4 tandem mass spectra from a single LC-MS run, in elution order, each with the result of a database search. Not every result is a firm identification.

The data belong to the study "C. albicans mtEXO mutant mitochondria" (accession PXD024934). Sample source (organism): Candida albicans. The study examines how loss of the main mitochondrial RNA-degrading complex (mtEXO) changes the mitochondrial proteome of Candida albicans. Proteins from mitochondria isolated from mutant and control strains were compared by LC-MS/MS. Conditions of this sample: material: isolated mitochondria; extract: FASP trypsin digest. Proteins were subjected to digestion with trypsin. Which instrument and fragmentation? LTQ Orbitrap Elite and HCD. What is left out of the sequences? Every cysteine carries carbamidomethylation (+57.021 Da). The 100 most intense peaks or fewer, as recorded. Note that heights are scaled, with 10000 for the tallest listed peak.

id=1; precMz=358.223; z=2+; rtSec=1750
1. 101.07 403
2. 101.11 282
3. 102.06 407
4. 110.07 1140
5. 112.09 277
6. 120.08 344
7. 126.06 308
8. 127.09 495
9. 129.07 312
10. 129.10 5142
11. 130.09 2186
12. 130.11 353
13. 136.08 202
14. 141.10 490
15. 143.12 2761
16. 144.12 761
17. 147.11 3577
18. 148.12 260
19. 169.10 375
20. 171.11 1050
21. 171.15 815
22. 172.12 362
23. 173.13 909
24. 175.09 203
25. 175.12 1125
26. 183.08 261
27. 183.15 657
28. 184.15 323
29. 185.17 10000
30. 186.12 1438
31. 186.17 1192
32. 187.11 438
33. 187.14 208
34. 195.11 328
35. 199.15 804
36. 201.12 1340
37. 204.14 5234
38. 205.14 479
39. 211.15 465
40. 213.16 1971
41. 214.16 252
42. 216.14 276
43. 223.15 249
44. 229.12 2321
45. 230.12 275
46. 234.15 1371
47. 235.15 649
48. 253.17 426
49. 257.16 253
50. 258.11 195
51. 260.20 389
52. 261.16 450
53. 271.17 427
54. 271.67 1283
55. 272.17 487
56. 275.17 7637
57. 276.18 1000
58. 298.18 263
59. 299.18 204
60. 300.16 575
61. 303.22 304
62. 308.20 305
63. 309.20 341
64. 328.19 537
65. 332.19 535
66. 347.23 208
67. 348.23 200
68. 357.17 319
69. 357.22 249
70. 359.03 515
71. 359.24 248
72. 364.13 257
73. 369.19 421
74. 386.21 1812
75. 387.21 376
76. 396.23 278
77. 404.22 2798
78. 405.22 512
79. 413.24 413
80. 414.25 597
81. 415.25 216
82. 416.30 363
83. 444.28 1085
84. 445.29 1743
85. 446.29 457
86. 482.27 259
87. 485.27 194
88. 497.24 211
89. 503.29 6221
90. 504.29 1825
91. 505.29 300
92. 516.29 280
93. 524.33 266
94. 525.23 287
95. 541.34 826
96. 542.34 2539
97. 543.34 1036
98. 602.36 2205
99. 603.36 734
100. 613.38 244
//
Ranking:
* LVVEAGK (98%)
Intensity explained: 66%
Bond coverage: 6 of 6
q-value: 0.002
Residues the ladder does not order: none
Interpreted peaks:
| m/z | ion |
|---|---|
| 101.07 | internal-AG-CO |
| 101.11 | K immonium |
| 102.06 | E immonium |
| 129.07 | internal-AG |
| 129.10 | y_1-H2O |
| 130.09 | y_1-NH3 |
| 130.11 | y_1-H2O isotope |
| 147.11 | y_1 |
| 148.12 | y_1 isotope |
| 171.15 | internal-VV-CO |
| 185.17 | a_2 |
| 186.12 | y_2-H2O |
| 186.17 | a_2 isotope |
| 187.11 | y_2-NH3 |
| 199.15 | internal-VV |
| 201.12 | internal-VE-CO |
| 204.14 | y_2 |
| 205.14 | y_2 isotope |
| 213.16 | b_2 |
| 214.16 | b_2 isotope |
| 229.12 | internal-VE |
| 230.12 | internal-VE isotope |
| 257.16 | y_3-H2O |
| 258.11 | internal-EAG |
| 275.17 | y_3 |
| 276.18 | y_3 isotope |
| 300.16 | internal-VEA |
| 328.19 | internal-VVE |
| 386.21 | y_4-H2O |
| 387.21 | y_4-H2O isotope |
| 404.22 | y_4 |
| 405.22 | y_4 isotope |
| 485.27 | y_5-H2O |
| 503.29 | y_5 |
| 504.29 | y_5 isotope |
| 505.29 | y_5 2nd isotope |
| 602.36 | y_6 |
| 603.36 | y_6 isotope |

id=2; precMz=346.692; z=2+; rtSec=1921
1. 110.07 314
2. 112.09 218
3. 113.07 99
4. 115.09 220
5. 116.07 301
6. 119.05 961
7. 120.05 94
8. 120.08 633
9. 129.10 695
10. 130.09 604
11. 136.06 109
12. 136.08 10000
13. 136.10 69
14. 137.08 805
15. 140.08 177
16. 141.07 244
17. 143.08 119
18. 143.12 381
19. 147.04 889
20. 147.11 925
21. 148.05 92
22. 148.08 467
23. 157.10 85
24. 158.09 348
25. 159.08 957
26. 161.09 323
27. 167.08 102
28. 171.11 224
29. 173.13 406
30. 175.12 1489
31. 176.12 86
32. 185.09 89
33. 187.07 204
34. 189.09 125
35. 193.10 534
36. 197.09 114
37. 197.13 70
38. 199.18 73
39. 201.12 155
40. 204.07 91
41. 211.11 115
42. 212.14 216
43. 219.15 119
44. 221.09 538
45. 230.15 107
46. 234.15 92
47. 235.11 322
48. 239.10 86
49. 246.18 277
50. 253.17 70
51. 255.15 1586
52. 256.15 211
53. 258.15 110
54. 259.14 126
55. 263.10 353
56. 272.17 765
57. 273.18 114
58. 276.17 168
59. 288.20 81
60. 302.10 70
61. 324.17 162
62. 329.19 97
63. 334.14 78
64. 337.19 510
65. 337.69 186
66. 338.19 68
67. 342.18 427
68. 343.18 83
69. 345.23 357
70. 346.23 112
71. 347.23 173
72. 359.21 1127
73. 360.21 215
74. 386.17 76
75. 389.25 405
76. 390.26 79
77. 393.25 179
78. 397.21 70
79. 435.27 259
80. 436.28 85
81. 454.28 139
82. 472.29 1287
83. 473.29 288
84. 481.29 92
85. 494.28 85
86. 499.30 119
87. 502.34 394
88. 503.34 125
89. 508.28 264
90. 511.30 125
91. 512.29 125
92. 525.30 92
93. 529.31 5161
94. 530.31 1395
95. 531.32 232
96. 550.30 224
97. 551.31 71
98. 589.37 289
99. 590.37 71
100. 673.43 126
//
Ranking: unknown

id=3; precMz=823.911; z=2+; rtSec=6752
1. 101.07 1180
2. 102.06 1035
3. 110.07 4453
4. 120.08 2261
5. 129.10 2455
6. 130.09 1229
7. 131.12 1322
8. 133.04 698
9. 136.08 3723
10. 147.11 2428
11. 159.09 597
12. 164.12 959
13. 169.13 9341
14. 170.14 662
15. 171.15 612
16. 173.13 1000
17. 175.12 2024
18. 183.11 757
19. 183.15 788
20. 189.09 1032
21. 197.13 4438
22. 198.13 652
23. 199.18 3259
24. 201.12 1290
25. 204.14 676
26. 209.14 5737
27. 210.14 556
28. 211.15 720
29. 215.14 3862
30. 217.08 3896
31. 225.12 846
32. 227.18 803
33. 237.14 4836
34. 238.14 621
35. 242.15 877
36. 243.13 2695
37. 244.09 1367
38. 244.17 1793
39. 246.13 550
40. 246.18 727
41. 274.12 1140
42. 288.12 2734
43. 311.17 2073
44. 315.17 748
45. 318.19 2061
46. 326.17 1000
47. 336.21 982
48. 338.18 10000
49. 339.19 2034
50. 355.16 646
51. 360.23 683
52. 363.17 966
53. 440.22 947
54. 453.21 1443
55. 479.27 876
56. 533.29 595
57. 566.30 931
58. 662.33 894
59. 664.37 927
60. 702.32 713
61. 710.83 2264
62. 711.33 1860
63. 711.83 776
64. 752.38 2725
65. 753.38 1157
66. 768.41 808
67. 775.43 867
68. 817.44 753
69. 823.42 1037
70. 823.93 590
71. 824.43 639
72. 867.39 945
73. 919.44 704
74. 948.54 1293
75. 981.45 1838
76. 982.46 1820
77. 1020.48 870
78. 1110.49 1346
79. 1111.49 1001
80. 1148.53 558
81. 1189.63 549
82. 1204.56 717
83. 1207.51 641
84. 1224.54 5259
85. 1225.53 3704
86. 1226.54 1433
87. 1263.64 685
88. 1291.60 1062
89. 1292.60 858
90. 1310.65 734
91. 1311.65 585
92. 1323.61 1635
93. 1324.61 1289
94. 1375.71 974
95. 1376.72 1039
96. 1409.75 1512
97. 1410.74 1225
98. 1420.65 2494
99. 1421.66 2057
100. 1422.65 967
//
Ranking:
* ELLSGDINYYNFAK (99%)
Intensity explained: 16%
Bond coverage: 6 of 13
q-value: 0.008
Residues the ladder does not order: E1-L2, G5-I7, N8-Y10, N11-A13
Interpreted peaks:
| m/z | ion |
|---|---|
| 102.06 | a_1 |
| 120.08 | F immonium |
| 129.10 | y_1-H2O |
| 130.09 | y_1-NH3 |
| 136.08 | Y immonium |
| 147.11 | y_1 |
| 201.12 | y_2-NH3 |
| 215.14 | a_2 |
| 225.12 | b_2-H2O |
| 243.13 | b_2 |
| 479.27 | y_4 |
| 919.44 | y_7 |
| 1204.56 | y_10 |
| 1291.60 | y_11 |
| 1292.60 | y_11 isotope |
Probable second peptide in the scan: LLPVNENDWIDYR, 2+, precursor 823.92. Ions: y_1 175.12, b_2 227.18, y_2 338.18, y_3 453.21, y_4 566.30, y_5 752.38, y_7 981.45, y_8 1110.49, y_9 1224.54, y_10 1323.61, y_11 1420.65

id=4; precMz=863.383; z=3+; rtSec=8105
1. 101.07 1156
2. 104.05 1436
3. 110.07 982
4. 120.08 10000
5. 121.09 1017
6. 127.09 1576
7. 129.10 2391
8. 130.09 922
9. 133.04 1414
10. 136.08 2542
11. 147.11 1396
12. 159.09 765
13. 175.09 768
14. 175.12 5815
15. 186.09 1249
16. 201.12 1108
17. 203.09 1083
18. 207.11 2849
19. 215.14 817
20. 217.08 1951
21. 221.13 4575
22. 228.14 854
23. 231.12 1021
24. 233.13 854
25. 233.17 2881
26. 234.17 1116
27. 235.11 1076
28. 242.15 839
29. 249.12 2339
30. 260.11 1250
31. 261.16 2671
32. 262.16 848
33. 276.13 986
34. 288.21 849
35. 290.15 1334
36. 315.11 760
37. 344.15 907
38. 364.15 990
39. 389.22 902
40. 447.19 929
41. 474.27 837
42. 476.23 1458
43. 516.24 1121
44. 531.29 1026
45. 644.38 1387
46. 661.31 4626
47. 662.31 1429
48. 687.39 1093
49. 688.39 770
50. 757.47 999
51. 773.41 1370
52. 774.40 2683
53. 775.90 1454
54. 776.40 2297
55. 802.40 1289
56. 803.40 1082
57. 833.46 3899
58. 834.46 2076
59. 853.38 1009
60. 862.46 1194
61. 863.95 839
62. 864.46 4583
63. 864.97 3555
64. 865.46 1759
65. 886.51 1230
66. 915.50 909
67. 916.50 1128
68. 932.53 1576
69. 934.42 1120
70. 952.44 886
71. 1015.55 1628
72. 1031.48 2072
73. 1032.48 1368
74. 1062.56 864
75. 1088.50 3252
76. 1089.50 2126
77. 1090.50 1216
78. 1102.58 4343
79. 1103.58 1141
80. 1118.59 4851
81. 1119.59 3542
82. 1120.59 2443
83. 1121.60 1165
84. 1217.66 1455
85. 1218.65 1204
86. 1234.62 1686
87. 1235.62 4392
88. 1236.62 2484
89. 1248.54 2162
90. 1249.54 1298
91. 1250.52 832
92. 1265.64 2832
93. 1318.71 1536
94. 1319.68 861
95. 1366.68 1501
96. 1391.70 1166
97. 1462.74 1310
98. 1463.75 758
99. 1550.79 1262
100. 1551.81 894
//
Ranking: unidentified